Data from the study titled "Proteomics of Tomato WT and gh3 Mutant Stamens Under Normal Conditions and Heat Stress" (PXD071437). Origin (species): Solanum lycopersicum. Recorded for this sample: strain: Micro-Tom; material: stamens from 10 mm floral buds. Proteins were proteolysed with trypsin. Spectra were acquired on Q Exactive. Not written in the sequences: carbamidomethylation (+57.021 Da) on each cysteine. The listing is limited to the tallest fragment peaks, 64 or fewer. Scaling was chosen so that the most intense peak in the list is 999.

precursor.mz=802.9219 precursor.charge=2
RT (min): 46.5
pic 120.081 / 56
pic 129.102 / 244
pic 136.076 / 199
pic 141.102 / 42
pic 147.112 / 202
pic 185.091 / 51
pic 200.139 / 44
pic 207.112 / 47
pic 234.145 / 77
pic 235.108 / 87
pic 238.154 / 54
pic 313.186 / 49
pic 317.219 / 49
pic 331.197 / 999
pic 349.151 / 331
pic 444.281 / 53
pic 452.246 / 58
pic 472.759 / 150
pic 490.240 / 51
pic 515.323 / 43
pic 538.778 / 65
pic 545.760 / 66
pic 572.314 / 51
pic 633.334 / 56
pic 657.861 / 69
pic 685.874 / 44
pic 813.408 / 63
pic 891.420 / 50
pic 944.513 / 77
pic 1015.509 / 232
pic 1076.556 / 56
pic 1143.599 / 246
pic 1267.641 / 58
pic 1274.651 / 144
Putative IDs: {"YANLKDDAAQALPSK": "fairly confident, 90%"}
PTMs: none | Calculated monoisotopic mass: 1603.8206 Da | Explained intensity: 77% | Cleavages seen: 10 of 14 | Neutral mass: 1603.829 Da
What each peak is:
mz,ion
147.112,y1
234.145,y2
331.197,y3
444.281,y4
515.323,y5
1015.509,y10
1143.599,y11
572.314,y11^2
685.874,y13^2
235.108,b2
349.151,b3
891.420,b8
545.760,b10^2
1274.651,b12
129.102,y1-H2O
313.186,y3-H2O
207.112,a2
185.091,int(PS)
136.076,immonium Y